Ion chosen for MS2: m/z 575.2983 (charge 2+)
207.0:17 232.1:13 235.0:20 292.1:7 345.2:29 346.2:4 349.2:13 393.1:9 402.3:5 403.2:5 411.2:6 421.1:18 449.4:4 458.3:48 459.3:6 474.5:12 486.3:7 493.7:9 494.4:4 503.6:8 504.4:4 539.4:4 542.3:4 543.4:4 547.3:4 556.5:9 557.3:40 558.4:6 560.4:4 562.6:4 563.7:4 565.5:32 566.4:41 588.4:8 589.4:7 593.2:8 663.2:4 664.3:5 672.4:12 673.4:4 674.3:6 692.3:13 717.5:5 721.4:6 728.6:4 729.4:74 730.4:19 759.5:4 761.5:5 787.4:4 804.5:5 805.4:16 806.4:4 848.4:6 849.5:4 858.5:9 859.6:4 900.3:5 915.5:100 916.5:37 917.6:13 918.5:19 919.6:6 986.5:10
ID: YAGEGDVILGR [very high, 99%]
Chemical formula: C50H80N14O17
Calculated mass: 1148.5826 Da
Precursor error: -0.5 ppm
Intensity explained: 75%
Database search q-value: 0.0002
Measured neutral mass: 1148.582 Da
Residues the ladder does not order: G10-R11
What each peak is: 915.5 y9+, 729.4 y7+, 458.3 y4+, 566.4 precursor-H2O++, 557.3 y5+, 916.5 y9+ M+1, 345.2 y3+, 235.0 b2+, 730.4 y7+ M+1, 918.5 b9+, 421.1 b4+, 207.0 a2+, 805.4 b8+, 232.1 y2+, 692.3 b7+, 672.4 y6+, 986.5 y10+, 858.5 y8+, 393.1 a4+, 493.7 y10++, 593.2 b6+, 292.1 b3+, 558.4 y5+ M+1, 459.3 y4+ M+1, 674.3 b7-H2O+, 919.6 b9+ M+1, 664.3 a7+, 787.4 b8-H2O+, 673.4 y6+ M+1, 806.4 b8+ M+1, 539.4 y5-H2O+, 859.6 y8+ M+1

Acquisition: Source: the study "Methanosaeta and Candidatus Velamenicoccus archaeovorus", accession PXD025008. Sample conditions: run type: fraction series; organism: Methanosaeta and Candidatus Velamenicoccus archaeovorus (enrichment culture); material: cells; medium: methanogenic medium with limonene as carbon source; extract: 10 000 S pellet (10kS cells); fraction: gel slice 02. Enzyme: trypsin. The instrument was LTQ Orbitrap Velos, and the fragmentation method was CID. Low-resolution MS/MS; allow 0.5 m/z on fragment masses.